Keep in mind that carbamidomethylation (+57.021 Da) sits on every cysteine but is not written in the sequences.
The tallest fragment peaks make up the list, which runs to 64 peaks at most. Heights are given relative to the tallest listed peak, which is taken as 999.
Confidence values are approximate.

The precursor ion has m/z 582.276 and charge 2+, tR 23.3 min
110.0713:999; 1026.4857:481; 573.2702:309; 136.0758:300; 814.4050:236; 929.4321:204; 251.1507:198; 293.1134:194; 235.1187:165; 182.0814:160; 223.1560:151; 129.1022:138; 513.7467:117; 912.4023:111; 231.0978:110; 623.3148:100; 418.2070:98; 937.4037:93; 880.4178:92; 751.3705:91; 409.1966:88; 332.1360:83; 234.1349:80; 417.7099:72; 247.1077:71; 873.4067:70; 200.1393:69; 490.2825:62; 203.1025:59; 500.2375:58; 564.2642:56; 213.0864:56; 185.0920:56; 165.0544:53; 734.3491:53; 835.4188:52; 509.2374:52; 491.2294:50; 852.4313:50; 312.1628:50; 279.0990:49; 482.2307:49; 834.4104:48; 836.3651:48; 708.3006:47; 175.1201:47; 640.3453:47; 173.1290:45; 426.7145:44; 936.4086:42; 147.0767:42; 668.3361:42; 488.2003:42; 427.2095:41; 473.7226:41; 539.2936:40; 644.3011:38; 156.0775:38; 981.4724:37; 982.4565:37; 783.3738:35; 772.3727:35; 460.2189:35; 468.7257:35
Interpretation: HPDGLRPEDQ
Confidence: 99%
Modifications: none | Monoisotopic mass: 1162.5367 Da | Intensity explained: 47% | Backbone bonds with an ion: 6 of 9 | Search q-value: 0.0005 | Protein match: Plasma retinol-binding protein II (rbp4, Q9PT95) | Species: Danio rerio | Peptide ends: one end was not made by the enzyme
Matched peaks:
110.0713  imm(H)
1026.4857  y(9)
573.2702  precursor-H2O^2+
814.4050  y(7)
929.4321  y(8)
235.1187  b(2)
513.7467  y(9)^2+
912.4023  y(8)-NH3
332.1360  b(3)-H2O
500.2375  b(9)-H2O^2+
213.0864  internal-PD
185.0920  internal-PD-CO
509.2374  b(9)^2+
147.0767  y(1)
488.2003  y(4)
539.2936  internal-PDGLR
644.3011  y(5)

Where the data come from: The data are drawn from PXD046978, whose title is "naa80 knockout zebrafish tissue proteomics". Species of origin: Danio rerio. Conditions of this sample: material: gut; genotype: wild type. The proteins underwent trypsin digestion. MS instrument: Orbitrap Exploris 480 | fragmentation: HCD.